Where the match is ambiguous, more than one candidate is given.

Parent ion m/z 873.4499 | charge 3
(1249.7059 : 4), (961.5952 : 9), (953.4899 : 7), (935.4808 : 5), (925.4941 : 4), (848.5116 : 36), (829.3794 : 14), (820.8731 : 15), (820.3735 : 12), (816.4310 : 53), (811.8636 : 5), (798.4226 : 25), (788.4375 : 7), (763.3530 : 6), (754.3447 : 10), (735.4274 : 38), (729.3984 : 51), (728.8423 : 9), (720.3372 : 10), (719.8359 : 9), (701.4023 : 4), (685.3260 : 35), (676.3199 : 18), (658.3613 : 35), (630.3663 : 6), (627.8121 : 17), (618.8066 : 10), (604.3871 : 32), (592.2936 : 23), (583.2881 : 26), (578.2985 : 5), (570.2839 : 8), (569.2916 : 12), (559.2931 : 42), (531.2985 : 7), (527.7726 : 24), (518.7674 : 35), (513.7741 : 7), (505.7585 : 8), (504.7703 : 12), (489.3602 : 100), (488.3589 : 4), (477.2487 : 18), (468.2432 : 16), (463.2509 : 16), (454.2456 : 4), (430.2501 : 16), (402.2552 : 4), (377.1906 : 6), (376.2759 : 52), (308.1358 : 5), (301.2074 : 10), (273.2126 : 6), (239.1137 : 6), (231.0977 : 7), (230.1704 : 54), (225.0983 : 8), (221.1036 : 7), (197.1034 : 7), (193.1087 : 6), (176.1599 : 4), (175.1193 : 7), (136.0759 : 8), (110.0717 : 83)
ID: (+229.16)-AEEVASHTEADSSNIIMDLK(+229.16)
Confidence: high
Calculated monoisotopic mass: 2617.3311 Da
Mass error: -1.2 ppm
Bonds covered: 18 of 19
From protein: Isoform 3 of Titin (Ttn, A2ASS6-3)
Location: 4464-4483
Protein's organism: Mus musculus
Measured neutral mass: 2617.328 Da
Assignments: y2 (489.3602), imm(H) (110.0717), whole tag (230.1704), b6 (816.4310), y1 (376.2759), b5 (729.3984), b3 (559.2931), y4 (735.4274), y5 (848.5116), b4 (658.3613), b11(2+) (685.3260), b8-18(2+) (518.7674), y3 (604.3871), b9-18(2+) (583.2881), b6-18 (798.4226), b8(2+) (527.7726), b9(2+) (592.2936), b11-18(2+) (676.3199), b7(2+) (477.2487), b10(2+) (627.8121), b2 (430.2501), b7-18(2+) (468.2432), b14-17(2+) (820.8731), b14(2+) (829.3794), b14-18(2+) (820.3735), b1 (301.2074), b10-18(2+) (618.8066), b12-18(2+) isotope (720.3372), b12(2+) (728.8423), y6 (961.5952), b12-18(2+) (719.8359), internal SH (225.0983), internal TE (231.0977), a3 (531.2985), b7 (953.4899), a6 (788.4375), internal HT-18 (221.1036), internal SH-28 (197.1034), a4 (630.3663), b13-18(2+) (763.3530), a1 (273.2126), internal HT (239.1137), b7-18 (935.4808), a7 (925.4941), a2 (402.2552), a5 (701.4023), y9 (1249.7059)

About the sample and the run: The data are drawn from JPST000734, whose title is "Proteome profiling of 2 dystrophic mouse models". The biological source of the sample is Mus musculus. Sample details: strain: C57BL/6 background; material: tibialis anterior muscle; health: mixed: healthy and Duchenne muscular dystrophy models; time: 80 weeks of age; multiplexed genotypes: wild type, mdx, mdx52 (3 mice each); fraction: IEF fraction 23. Digested with trypsin. Setup: Q Exactive, HCD.